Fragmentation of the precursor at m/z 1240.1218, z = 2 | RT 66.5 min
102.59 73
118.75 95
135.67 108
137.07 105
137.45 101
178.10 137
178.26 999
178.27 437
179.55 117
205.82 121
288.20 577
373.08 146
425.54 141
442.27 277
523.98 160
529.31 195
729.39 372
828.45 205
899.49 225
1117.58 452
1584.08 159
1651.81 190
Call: [TMTpro]-HSAEVAGYQDSIGQLESDLR, probable, 90%
Modified residues: a TMTpro tag on the N-terminus
Chemical formula: C99[13C]7H168N28[15N]2O38
Theoretical neutral mass: 2478.2311 Da
Matched intensity: 46%
Backbone bonds with an ion: 7 of 19
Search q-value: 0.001
Species: Mus musculus
Neutral mass: 2478.229 Da
Order taken from the database: A3-E4, G7-D10, S11-D18, L19-R20
Peaks accounted for:
mz,ion
288.20,y2
1117.58,y10
729.39,b4
442.27,b1
899.49,b6
828.45,b5
529.31,b2
1651.81,y15

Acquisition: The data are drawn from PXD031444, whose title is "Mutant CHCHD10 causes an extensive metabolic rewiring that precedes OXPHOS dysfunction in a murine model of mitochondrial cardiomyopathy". Source species: Mus musculus. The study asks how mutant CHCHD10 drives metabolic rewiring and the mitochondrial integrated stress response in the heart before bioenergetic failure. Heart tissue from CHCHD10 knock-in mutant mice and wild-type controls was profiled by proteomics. Experimental condition: material: heart. The protease used was trypsin. MS2 spectra: HCD, acquired on Orbitrap Fusion Lumos.